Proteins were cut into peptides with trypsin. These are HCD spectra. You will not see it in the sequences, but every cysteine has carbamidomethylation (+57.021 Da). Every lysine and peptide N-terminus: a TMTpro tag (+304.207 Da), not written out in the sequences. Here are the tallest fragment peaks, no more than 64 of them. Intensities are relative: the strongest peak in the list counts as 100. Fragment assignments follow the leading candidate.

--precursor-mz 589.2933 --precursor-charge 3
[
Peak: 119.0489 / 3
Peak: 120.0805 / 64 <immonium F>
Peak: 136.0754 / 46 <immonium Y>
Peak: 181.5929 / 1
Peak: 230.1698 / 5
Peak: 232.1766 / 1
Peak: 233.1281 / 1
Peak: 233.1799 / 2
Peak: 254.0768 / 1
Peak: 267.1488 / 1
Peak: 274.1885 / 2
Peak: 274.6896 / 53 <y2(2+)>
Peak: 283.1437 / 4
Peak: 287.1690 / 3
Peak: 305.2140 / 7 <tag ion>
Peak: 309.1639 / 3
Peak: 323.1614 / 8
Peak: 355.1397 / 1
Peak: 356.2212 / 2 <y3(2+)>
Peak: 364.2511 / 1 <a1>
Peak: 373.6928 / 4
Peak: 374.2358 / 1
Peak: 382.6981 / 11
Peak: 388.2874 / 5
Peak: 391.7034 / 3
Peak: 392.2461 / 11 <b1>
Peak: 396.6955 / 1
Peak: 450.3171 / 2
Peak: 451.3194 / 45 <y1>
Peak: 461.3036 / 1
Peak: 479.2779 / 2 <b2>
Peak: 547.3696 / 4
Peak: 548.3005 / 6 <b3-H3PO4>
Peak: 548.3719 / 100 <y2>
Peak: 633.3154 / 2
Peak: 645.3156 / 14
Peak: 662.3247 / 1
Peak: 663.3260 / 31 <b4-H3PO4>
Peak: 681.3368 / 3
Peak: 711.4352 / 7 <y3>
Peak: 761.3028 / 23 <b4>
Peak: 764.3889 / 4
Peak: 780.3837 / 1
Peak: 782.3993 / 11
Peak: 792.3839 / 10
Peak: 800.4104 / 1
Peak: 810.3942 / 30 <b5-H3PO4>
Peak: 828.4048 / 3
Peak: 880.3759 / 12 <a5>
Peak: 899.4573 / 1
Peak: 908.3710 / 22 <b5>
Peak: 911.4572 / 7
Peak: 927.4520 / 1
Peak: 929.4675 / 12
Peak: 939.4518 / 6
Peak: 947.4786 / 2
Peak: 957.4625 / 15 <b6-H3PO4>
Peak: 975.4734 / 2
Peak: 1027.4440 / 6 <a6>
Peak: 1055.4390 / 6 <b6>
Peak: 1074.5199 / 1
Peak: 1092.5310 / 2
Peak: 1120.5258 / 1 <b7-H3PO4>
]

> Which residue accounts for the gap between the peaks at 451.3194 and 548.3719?
The gap comes to 97.0525. The residue that fits is proline (P), residue mass 97.0528.

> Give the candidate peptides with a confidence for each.
SSS[Phospho]DFFYPK - 0.95

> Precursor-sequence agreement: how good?
Since the calculated m/z is 589.2946, the error works out to -2.3 ppm.

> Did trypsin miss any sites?
No missed sites.

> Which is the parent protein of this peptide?
Actin-binding LIM protein 1 (Ablim1, Q8K4G5), residues 354 to 362.